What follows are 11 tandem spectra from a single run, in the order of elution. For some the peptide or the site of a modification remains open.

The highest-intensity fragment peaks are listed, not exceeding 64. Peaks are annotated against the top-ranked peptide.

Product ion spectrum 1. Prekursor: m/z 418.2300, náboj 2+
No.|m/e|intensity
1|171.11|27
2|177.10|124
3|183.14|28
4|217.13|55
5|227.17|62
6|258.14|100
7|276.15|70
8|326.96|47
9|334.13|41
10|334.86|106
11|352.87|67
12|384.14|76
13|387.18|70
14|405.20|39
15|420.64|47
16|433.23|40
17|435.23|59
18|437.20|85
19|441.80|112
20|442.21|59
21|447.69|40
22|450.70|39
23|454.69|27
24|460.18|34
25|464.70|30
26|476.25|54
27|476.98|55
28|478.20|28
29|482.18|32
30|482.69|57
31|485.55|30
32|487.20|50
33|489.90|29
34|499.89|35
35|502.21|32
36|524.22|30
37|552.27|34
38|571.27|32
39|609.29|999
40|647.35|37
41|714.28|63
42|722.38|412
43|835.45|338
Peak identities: 276.15 (y2 +EK); 405.20 (y3 +E); 552.27 (y4 +F); 609.29 (y5 +G); 722.38 (y6 +L); 227.17 (b2 +LL); 258.14 (y2-H2O); 387.18 (y3-H2O)
Sequence: LLGFEEK
Confidence: highly likely
Mass error: -3.9 ppm; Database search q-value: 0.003

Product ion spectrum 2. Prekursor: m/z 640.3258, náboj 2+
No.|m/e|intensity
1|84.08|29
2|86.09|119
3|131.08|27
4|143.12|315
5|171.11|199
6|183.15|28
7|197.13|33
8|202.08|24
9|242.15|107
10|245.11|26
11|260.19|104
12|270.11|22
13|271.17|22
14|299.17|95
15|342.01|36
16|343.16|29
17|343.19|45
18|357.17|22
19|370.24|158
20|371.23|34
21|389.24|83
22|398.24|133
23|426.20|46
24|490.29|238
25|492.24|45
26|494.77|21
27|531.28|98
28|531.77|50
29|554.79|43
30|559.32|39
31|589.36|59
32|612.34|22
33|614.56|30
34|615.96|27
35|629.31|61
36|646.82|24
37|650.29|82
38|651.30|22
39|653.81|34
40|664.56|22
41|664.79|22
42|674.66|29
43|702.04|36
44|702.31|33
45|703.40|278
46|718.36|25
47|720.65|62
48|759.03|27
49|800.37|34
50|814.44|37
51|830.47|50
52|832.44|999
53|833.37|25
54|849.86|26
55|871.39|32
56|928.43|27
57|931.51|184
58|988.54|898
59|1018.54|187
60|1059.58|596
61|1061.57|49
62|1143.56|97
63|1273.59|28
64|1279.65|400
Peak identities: no assignments
Sequence: unknown

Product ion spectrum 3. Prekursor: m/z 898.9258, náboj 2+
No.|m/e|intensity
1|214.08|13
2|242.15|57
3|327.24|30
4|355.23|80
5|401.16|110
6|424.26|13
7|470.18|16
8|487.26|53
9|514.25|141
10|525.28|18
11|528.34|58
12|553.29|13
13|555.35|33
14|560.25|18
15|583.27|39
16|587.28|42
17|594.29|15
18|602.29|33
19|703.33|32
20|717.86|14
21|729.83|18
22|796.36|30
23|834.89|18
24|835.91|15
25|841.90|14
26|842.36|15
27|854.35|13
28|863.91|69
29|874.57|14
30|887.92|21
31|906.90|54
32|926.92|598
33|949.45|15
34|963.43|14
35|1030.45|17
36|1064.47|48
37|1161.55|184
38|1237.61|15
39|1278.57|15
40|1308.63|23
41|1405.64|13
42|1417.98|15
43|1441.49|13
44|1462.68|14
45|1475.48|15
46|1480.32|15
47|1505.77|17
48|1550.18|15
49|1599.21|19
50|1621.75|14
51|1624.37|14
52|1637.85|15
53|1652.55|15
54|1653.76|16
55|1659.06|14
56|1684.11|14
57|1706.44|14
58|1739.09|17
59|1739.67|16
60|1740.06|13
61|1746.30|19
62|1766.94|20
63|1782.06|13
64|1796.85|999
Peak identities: 1237.61 (y11); 1308.63 (y12 +A); 841.90 (y15^2+ +PYN); 560.25 (b5); 963.43 (y8-NH3); 1405.64 (y13-NH3); 703.33 (y13-NH3^2+); 1796.85 (precursor)
Sequence: NPYNAGSIDEAYNQIK
Confidence: about even

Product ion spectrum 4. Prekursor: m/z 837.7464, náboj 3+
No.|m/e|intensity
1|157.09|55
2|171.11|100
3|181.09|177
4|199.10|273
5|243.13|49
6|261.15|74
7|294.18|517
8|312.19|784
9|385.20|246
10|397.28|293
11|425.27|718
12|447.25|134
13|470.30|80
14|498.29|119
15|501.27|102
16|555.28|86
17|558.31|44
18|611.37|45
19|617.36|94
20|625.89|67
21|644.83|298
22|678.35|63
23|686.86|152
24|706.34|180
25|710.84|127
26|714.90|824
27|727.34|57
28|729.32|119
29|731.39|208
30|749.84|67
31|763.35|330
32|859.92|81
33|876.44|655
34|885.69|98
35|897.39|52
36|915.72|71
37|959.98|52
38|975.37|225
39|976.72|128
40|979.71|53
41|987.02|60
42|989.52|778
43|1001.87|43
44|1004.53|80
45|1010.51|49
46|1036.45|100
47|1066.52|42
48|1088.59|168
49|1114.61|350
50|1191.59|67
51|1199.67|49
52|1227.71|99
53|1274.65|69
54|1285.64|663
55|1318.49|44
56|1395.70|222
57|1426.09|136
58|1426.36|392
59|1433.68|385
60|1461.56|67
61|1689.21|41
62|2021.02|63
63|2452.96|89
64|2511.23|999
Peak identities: 181.09 (y3^2+ +ADR); 876.44 (y8); 859.92 (y15^2+); 959.98 (y17^2+ +TV); 1010.51 (y18^2+ +T); 1191.59 (y21^2+ +FNT)
Sequence: EFNTTTVYVTHDQVEATTLADR
Confidence: about even

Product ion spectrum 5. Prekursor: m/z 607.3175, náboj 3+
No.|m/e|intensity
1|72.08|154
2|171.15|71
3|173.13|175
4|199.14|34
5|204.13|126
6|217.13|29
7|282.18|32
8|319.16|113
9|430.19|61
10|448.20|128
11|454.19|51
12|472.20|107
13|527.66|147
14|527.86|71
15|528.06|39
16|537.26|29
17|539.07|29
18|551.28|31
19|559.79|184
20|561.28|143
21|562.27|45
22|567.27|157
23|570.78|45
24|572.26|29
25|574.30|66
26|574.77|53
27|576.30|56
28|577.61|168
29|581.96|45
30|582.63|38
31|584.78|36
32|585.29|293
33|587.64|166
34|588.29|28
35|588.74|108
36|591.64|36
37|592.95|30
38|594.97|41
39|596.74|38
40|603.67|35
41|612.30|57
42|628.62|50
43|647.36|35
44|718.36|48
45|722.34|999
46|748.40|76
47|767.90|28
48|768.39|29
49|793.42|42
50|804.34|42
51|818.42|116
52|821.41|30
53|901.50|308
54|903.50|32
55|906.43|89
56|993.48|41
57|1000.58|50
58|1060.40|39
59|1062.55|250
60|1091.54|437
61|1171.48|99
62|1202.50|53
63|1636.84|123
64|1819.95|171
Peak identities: 718.36 (y12^2+); 767.90 (y13^2+ +V); 818.42 (y14^2+ +T); 1819.95 (precursor)
Sequence: AITVVDREEGGYELLR
Confidence: about even

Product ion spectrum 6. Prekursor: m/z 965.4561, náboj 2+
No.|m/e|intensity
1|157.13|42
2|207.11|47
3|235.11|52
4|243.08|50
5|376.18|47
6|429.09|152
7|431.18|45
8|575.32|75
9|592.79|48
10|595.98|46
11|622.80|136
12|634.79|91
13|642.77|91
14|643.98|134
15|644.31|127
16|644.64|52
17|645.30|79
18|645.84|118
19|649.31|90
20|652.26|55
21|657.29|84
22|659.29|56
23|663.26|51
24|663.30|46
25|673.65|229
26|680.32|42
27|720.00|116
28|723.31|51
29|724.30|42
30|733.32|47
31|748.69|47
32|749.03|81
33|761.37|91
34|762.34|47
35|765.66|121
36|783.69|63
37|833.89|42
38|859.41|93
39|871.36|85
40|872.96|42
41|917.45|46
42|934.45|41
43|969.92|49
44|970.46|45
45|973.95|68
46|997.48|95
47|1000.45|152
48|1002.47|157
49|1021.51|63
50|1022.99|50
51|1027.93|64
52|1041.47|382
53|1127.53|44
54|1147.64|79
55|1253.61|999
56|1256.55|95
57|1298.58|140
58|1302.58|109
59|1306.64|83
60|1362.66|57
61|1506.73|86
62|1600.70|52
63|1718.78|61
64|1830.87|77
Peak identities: 1041.47 (b9); 207.11 (a2)
Sequence: AYSLQEEGYDTVEANLK
Confidence: about even

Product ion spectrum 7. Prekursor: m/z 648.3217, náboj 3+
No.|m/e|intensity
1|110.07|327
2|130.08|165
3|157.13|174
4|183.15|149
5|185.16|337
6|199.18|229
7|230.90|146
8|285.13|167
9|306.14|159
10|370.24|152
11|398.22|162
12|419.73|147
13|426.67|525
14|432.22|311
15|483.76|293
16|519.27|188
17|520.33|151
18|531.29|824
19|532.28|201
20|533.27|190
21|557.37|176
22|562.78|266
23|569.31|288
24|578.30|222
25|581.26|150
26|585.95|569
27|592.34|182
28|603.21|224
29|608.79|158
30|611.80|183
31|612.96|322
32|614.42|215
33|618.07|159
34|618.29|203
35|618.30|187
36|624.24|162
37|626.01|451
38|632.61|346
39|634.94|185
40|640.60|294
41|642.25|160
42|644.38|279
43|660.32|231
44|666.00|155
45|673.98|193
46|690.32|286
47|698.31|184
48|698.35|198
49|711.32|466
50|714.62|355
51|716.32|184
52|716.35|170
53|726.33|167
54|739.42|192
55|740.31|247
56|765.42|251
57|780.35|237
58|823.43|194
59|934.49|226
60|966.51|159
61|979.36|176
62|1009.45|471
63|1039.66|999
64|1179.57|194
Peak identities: no assignments
Sequence: unidentified

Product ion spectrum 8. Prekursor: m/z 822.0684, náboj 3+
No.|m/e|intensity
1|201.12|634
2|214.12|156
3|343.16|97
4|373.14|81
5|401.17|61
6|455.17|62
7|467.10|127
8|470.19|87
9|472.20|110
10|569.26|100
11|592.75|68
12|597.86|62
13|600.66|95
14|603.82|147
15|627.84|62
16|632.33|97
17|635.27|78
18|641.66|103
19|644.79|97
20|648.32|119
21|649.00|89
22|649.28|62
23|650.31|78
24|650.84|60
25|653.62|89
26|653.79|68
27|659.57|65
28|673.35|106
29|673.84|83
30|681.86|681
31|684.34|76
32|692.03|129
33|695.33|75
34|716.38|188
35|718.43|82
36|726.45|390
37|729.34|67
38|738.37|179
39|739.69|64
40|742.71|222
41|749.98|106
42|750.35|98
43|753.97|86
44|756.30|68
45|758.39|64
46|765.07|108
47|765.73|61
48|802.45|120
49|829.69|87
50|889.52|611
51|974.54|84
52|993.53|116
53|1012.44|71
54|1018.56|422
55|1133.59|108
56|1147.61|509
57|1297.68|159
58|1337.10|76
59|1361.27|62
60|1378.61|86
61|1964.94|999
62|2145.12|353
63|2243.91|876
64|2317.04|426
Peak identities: no assignments
Sequence: no peptide assigned

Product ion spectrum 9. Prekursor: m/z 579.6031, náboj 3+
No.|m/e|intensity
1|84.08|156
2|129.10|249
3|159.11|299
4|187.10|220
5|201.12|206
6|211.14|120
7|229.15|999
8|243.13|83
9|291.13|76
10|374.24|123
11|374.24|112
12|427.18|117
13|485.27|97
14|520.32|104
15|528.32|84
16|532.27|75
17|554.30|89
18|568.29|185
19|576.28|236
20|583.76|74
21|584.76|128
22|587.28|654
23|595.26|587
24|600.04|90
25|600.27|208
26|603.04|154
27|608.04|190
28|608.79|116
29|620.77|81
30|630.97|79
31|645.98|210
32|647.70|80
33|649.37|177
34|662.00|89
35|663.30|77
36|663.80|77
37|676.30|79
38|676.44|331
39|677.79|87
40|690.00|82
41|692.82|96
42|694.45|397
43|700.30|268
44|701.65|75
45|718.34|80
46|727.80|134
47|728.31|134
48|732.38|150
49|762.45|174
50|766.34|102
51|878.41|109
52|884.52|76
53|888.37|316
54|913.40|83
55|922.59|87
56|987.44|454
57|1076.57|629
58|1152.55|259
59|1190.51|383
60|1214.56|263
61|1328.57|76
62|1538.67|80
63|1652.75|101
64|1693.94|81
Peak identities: no assignments
Sequence: not identified

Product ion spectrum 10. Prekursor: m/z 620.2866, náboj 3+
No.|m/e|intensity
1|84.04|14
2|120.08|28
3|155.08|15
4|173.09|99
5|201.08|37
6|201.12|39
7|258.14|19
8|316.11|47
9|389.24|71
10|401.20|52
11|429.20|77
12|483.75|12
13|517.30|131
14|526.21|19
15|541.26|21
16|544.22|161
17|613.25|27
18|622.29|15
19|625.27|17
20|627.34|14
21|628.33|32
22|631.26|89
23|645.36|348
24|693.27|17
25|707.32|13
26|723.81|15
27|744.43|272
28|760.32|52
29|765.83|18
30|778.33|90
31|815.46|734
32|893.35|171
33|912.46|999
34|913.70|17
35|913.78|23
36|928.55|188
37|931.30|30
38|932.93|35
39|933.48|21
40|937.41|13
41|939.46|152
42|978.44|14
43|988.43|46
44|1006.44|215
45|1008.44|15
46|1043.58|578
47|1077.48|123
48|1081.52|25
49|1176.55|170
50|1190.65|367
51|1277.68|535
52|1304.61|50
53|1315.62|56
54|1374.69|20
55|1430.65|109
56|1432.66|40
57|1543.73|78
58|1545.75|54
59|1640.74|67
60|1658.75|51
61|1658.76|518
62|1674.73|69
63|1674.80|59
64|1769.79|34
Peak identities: no assignments
Sequence: no peptide assigned

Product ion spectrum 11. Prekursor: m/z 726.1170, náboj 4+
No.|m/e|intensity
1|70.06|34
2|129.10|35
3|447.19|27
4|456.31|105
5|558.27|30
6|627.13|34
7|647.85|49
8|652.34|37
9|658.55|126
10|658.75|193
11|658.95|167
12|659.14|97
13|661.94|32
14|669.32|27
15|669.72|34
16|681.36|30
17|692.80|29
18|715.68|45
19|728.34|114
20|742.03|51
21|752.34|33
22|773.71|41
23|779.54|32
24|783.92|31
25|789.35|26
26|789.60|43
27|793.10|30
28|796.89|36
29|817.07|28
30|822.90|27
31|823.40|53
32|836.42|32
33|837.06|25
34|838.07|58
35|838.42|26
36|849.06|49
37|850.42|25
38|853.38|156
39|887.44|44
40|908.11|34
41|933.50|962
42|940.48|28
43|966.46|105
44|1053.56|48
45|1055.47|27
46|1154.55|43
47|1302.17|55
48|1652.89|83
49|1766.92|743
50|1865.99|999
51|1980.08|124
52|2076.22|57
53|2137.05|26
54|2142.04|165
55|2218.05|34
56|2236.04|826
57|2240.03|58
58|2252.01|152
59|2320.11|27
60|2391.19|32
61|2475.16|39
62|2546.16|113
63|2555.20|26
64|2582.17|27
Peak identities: no assignments
Sequence: none found

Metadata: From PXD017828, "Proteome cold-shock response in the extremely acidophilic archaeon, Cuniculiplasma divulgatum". Biological source: Cuniculiplasma divulgatum. Sample details: strain: S5 (JCM 30642T); material: cells; medium: modified DSMZ medium 88. For digestion, trypsin was used.